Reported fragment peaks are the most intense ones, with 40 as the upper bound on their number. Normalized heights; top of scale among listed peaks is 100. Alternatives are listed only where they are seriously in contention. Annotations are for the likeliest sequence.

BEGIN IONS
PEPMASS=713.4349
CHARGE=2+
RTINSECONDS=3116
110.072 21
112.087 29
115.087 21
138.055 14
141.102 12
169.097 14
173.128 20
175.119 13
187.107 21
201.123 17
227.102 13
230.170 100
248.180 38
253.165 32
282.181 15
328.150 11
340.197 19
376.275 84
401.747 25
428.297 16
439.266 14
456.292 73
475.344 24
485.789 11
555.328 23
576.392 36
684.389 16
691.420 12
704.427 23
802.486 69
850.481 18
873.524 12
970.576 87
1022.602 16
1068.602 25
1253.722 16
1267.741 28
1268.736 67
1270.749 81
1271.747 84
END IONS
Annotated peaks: 376.275 = y1 +K(tmt), 475.344 = y2 +V, 576.392 = y3 +T, 802.486 = y5 +PE, 401.747 = y5++, 873.524 = y6 +A, 970.576 = y7 +P, 485.789 = y7++, 187.107 = b2 +VS, 456.292 = b4 +IR, 850.481 = b8, 555.328 = y8-NH3++, 169.097 = b2-H2O, 282.181 = b3-H2O, 439.266 = b4-NH3, 428.297 = a4, 704.427 = parent-H2O++, 173.128 = int SI-CO, 201.123 = int SI, 227.102 = int PE, 328.150 = int PET, 112.087 = immonium R-NH3, 230.170 = tag ion
Peptide call: VSIRPAPETVK(tmt)
Conf.: 0.99
Modified residues: a TMT 6/10/11-plex tag on K11 | Cleavages seen: 7 of 10 | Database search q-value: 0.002 | Organism: Bos taurus | Measured neutral mass: 1424.855 Da

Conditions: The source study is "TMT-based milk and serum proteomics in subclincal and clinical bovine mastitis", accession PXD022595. organism=Bos taurus. Recorded for this sample: material: serum. Protease for the digest: trypsin. MS/MS acquired on Q Exactive.